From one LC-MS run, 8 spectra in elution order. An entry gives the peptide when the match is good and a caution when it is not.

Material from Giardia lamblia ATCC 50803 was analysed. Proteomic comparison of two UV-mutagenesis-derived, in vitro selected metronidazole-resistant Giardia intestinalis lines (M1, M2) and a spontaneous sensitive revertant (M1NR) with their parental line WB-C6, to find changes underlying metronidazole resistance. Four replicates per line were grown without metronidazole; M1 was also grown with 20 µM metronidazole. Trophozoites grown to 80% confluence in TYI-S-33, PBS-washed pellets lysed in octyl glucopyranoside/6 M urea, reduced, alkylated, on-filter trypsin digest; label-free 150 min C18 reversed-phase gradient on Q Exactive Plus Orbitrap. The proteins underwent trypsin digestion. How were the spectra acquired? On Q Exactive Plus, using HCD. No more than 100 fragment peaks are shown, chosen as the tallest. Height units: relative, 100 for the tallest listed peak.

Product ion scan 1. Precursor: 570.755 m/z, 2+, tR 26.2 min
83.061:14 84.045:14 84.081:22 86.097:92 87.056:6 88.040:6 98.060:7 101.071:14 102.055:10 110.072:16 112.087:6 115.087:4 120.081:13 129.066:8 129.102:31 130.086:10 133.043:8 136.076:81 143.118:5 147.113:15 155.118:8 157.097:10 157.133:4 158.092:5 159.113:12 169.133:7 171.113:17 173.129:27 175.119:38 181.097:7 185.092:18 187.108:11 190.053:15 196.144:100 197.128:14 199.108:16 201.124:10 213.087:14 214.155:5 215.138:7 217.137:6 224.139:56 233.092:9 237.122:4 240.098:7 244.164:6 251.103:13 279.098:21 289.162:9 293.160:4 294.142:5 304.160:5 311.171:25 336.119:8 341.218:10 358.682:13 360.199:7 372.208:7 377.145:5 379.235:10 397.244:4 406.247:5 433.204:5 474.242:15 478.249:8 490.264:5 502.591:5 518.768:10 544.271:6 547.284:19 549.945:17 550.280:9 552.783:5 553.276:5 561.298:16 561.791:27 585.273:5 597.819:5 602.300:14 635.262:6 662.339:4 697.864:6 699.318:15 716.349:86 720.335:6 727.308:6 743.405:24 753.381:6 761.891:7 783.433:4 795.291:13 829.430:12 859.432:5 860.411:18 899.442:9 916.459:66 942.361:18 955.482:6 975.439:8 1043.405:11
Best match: YDGSPEEVSR isolated at M+2
Match probability: 75%
Peak labels: 84.045 E-H2O immonium; 88.040 D immonium; 102.055 E immonium; 112.087 R-NH3 immonium; 136.076 Y immonium; 158.092 y1-NH3; 175.119 y1; 251.103 a2; 279.098 b2; 336.119 b3; 358.682 y6++; 490.264 y4; 860.411 y8; 975.439 y9

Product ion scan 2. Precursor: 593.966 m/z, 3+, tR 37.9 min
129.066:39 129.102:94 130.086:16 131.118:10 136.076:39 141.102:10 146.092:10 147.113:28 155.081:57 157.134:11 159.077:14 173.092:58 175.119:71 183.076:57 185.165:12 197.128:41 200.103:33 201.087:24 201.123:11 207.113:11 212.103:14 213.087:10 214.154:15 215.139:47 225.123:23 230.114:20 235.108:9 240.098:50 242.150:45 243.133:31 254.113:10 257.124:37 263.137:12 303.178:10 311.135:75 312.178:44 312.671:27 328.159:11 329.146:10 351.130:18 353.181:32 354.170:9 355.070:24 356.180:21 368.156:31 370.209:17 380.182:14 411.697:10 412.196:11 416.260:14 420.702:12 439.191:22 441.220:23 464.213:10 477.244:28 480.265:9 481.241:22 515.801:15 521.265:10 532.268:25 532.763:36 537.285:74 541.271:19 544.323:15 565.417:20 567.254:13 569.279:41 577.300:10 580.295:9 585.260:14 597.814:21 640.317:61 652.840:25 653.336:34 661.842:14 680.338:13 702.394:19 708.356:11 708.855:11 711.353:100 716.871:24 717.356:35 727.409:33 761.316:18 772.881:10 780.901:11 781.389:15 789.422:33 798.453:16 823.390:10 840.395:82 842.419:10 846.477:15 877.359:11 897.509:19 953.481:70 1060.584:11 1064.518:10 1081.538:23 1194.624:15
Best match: EAQQQLQLEAAQEHR isolated at M+1
Match probability: 99%
Peak labels: 173.092 a2; 175.119 y1; 183.076 b2-H2O; 200.103 internal AQ; 201.087 b2; 214.154 internal QL-CO; 215.139 internal LE-CO; 225.123 internal LE-H2O; 242.150 internal QL; 243.133 internal LE; 257.124 internal QQ; 311.135 b3-H2O; 312.178 y2; 328.159 internal AQQ; 329.146 b3; 356.180 y6++; 370.209 internal QQL; 411.697 y7-H2O++; 412.196 y7-H2O++ 13C; 420.702 y7++; 439.191 b4-H2O; 441.220 y3; 477.244 y8++; 532.268 y9-H2O++; 532.763 y9-NH3++; 541.271 y9++; 567.254 b5-H2O; 569.279 y4; 585.260 b5; 597.814 y10++; 640.317 y5; 652.840 y11-H2O++; 653.336 y11-NH3++; 661.842 y11++; 680.338 b6-H2O; 711.353 y6; 716.871 y12-H2O++; 717.356 y12-NH3++; 780.901 y13-H2O++; 781.389 y13-NH3++; 840.395 y7; 953.481 y8; 1064.518 y9-NH3; 1081.538 y9; 1194.624 y10

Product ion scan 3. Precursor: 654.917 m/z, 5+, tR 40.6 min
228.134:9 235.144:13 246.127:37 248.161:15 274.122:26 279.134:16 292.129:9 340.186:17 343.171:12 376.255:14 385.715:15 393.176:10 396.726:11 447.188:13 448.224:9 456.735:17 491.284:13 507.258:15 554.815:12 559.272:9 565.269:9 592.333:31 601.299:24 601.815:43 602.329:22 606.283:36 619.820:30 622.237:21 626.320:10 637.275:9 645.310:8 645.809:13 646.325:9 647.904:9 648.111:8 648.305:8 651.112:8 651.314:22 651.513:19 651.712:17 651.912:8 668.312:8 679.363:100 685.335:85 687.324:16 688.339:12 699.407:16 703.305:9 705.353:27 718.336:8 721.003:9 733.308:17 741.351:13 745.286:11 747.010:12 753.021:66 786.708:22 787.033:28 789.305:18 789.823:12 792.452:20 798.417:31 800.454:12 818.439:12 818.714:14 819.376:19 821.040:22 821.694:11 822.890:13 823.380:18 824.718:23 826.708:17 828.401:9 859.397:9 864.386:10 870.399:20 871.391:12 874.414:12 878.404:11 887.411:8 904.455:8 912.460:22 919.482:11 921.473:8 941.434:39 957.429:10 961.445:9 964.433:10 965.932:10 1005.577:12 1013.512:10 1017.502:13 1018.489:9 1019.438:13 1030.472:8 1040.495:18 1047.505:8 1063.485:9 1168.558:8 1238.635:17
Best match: C[+57.0215]IKPADINTPTKC[+57.0215]DEC[+57.0215]KPGYEISTDKTK isolated at M+1
Match probability: 99%
Peak labels: 228.134 internal IN; 246.127 a2; 248.161 y2; 274.122 b2; 340.186 y6++; 343.171 b6++; 376.255 y3; 396.726 y7++; 447.188 internal PGYE; 448.224 b8-NH3++; 456.735 b8++; 491.284 y4; 507.258 b9++; 592.333 y5; 619.820 y11++; 651.112 prec-H2O^5; 651.314 prec-NH3^5; 651.513 prec-NH3^5 13C; 651.712 prec-NH3^5 13C2; 651.912 prec-NH3^5 13C3; 668.312 b6-NH3; 679.363 y6; 685.335 b6; 753.021 y19+++; 786.708 y20+++; 792.452 y7; 798.417 b7; 824.718 y21+++; 826.708 b21+++; 828.401 y14++; 904.455 y8-NH3; 912.460 b8; 965.932 y16++; 1013.512 b9; 1238.635 y11

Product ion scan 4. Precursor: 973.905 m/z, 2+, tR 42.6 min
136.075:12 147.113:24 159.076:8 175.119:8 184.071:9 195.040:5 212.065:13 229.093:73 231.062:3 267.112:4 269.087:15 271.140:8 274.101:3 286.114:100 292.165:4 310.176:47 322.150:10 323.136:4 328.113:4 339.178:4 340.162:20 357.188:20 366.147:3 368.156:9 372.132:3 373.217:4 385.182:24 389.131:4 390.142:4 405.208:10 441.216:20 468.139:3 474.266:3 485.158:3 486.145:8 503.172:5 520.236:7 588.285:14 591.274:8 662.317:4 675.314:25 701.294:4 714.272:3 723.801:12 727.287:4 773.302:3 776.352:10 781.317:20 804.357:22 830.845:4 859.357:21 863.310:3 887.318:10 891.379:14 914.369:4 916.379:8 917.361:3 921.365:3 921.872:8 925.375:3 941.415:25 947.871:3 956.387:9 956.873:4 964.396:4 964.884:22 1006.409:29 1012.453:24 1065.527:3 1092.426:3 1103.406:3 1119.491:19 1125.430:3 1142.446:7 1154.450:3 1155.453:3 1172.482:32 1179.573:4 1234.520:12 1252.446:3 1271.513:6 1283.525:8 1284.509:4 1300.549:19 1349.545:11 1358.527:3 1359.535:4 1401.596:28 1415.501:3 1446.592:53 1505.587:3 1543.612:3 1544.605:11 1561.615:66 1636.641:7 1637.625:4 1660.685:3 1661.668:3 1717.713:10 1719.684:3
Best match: NNGVC[+57.0215]TQC[+57.0215]AHESFMYK isolated at M+1
Match probability: 99%
Peak labels: 136.075 Y immonium; 147.113 y1; 212.065 b2-NH3; 229.093 b2; 269.087 b3-NH3; 271.140 internal NGV; 286.114 b3; 292.165 y2-H2O; 310.176 y2; 357.188 a4; 366.147 internal SFM; 368.156 b4-NH3; 372.132 internal C[+57.0215]TQ-H2O; 385.182 b4; 390.142 internal C[+57.0215]TQ; 441.216 y3; 588.285 y4; 675.314 y5; 701.294 y11++; 781.317 y12++; 804.357 y6; 830.845 y13++; 859.357 y14++; 916.379 y15++; 941.415 y7; 964.396 prec-H2O++; 964.884 prec-NH3++; 1012.453 y8; 1125.430 b10-NH3; 1142.446 b10; 1155.453 y9-NH3; 1172.482 y9; 1283.525 y10-NH3; 1300.549 y10; 1358.527 b12; 1359.535 b12 13C; 1401.596 y11; 1505.587 b13; 1543.612 y12-H2O; 1544.605 y12-NH3; 1561.615 y12; 1636.641 b14; 1660.685 y13; 1717.713 y14

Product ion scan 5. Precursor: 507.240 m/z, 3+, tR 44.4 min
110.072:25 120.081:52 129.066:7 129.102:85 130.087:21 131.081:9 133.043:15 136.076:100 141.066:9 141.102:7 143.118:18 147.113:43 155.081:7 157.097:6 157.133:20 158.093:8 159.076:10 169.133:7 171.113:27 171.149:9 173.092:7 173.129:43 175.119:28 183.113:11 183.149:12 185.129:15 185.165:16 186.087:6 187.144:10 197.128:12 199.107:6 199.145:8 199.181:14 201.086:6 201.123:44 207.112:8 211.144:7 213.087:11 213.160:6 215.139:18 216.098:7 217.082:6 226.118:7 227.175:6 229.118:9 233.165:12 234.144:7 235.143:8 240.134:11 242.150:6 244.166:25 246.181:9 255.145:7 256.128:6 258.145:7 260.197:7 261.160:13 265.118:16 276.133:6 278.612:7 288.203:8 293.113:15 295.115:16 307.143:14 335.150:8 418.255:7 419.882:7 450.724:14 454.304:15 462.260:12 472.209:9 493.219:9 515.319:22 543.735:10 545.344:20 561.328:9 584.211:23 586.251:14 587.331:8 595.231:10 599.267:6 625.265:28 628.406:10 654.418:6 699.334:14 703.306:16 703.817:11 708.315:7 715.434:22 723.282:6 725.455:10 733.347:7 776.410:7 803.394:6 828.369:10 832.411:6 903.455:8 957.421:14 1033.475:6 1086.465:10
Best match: IGVYEEELNHC[+57.0215]R isolated at M+1
Match probability: 99%
Peak labels: 110.072 H immonium; 133.043 C(cam) immonium; 136.076 Y immonium; 143.118 a2; 158.093 y1-NH3; 171.113 b2; 175.119 y1; 335.150 y2; 472.209 y3; 543.735 y8++; 586.251 y4; 625.265 y9++; 699.334 y5; 703.306 y11++; 828.369 y6; 957.421 y7; 1086.465 y8

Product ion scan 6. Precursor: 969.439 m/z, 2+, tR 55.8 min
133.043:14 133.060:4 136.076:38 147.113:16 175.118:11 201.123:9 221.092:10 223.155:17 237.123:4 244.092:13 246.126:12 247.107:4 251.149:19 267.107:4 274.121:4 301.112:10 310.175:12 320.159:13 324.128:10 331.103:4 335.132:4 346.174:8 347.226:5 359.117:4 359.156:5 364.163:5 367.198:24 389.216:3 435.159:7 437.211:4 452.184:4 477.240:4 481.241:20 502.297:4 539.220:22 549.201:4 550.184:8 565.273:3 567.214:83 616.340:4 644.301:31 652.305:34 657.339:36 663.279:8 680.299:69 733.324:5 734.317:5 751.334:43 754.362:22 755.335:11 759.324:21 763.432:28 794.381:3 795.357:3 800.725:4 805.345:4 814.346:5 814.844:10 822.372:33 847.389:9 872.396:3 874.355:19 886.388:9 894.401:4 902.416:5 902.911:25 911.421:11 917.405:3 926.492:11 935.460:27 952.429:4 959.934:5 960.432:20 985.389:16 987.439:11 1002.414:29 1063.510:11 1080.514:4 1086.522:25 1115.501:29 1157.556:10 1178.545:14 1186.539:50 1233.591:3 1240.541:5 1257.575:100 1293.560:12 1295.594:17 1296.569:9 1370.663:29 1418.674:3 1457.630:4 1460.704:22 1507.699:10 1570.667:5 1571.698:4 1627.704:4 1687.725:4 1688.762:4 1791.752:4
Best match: DQGEHIAAIQDDYNGYK isolated at M+1
Match probability: 99%
Peak labels: 136.076 Y immonium; 147.113 y1; 221.092 internal GY; 223.155 internal HI-CO; 244.092 b2; 251.149 internal HI; 267.107 internal EH; 301.112 b3; 310.175 y2; 324.128 internal GEH; 335.132 internal YNG; 359.117 internal QDD; 367.198 y3; 437.211 internal GEHI; 452.184 internal QGEH; 481.241 y4; 539.220 a5; 549.201 b5-H2O; 550.184 b5-NH3; 567.214 b5; 644.301 y5; 652.305 a6; 663.279 b6-NH3; 680.299 b6; 733.324 b7-H2O; 734.317 b7-NH3; 751.334 b7; 754.362 y13++; 759.324 y6; 794.381 a8; 805.345 b8-NH3; 814.346 b15++; 814.844 b15++ 13C; 822.372 b8; 847.389 y15++; 874.355 y7; 902.416 y16-H2O++; 902.911 y16-NH3++; 911.421 y16++; 935.460 b9; 959.934 prec-H2O++; 960.432 prec-NH3++; 985.389 y8-NH3; 1002.414 y8; 1063.510 b10; 1115.501 y9; 1178.545 b11; 1186.539 y10; 1240.541 y11-NH3; 1257.575 y11; 1293.560 b12; 1370.663 y12; 1507.699 y13; 1570.667 b14; 1627.704 b15

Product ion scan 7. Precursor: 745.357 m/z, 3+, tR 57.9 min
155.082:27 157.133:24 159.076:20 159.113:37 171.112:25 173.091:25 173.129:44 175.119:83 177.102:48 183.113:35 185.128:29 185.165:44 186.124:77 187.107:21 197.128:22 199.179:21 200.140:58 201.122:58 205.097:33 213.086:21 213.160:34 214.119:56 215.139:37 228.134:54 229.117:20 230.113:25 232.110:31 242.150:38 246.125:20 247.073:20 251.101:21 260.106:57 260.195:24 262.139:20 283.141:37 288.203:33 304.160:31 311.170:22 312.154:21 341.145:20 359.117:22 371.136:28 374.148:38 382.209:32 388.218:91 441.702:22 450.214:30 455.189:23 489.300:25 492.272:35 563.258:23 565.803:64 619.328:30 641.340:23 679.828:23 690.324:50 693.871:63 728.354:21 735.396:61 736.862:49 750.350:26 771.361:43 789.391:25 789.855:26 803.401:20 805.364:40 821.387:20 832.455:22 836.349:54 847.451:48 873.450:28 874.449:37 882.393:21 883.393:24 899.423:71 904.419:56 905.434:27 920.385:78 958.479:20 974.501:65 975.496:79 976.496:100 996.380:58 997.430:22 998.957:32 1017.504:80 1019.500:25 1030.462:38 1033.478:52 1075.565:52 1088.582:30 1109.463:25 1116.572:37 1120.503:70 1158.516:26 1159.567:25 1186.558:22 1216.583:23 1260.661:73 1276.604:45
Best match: QERDELQMQ[+0.9840]VETQETQLK
Match probability: 45%
Other candidates: QERDELQMQVETQETQLK isolated at M+1 (confidence 35%)
Peak labels (first sequence): 230.113 a2; 260.195 y2; 441.702 b7-NH3++; 450.214 b7++; 489.300 y4; 771.361 b6; 847.451 y7; 882.393 b7-NH3; 899.423 b7; 958.479 y8-H2O; 976.496 y8; 1030.462 b8; 1075.565 y9

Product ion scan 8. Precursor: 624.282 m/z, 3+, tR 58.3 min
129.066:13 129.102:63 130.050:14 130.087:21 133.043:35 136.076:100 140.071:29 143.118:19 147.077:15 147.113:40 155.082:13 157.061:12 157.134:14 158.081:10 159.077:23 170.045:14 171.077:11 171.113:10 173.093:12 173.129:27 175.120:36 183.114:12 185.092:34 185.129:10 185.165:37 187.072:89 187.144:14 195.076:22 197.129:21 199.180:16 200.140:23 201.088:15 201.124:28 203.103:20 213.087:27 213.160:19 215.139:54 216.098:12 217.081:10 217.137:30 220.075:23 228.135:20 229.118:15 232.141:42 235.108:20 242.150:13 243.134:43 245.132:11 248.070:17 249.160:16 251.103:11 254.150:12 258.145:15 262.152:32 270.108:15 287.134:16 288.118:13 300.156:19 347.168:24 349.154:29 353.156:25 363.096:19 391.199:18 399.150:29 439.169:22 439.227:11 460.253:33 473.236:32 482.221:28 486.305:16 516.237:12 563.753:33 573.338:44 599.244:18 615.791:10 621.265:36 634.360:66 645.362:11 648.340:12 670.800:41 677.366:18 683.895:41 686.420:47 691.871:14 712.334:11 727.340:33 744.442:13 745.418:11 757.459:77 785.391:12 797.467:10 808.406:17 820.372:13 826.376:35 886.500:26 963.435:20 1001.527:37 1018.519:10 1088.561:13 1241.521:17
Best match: ETGELVDYHNIC[+57.0215]YEK isolated at M+1
Match probability: 99%
Peak labels: 129.102 y1-H2O; 130.087 y1-NH3; 133.043 C(cam) immonium; 136.076 Y immonium; 147.113 y1; 203.103 a2; 213.087 b2-H2O; 258.145 y2-H2O; 270.108 b3-H2O; 288.118 b3; 300.156 internal GEL; 399.150 b4-H2O; 482.221 y7++; 563.753 y8++; 599.244 y4; 621.265 y9++; 670.800 y10++; 712.334 y5; 727.340 y11++; 820.372 y13++; 826.376 y6; 963.435 y7; 1241.521 y9